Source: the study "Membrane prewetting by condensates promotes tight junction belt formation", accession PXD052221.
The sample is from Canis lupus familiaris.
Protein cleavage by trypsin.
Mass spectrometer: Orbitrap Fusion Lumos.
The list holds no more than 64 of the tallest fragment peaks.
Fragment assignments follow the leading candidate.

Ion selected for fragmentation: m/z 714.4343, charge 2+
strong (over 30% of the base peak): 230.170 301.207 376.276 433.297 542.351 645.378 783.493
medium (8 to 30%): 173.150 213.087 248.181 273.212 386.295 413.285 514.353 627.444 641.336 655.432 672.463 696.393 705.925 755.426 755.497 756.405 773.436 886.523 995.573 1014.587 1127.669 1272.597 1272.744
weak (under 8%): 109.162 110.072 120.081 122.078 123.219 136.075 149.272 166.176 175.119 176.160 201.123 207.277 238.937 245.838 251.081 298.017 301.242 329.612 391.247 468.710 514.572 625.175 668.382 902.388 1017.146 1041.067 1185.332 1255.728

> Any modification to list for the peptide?
Yes. Mods: a TMT 6/10/11-plex tag on the N-terminus and a TMT 6/10/11-plex tag on K9.

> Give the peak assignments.
376.276 y1+; 433.297 y2+; 645.378 y4+; 773.436 y5+; 886.523 y6+; 1014.587 y7+; 1127.669 y8+; 301.207 b1+; 542.351 b3+; 655.432 b4+; 783.493 b5+; 995.573 b7+; 755.426 y5-H2O+; 756.405 y5-NH3+; 273.212 a1+; 386.295 a2+; 514.353 a3+; 627.444 a4+; 755.497 a5+; 705.925 p-NH3++; 213.087 internal PD; 230.170 intact tag

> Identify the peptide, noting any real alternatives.
(tmt)-ALQLQPDGK(tmt), probability 99%

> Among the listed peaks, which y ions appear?
y1, y2, y4, y5, y6, y7 and y8.

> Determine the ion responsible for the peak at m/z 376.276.
At m/z 376.276 the ion is y1+, which denotes the last residue (K), charge 1+.

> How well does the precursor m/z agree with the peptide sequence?
The error is -0.6 ppm relative to the theoretical m/z of 714.4348.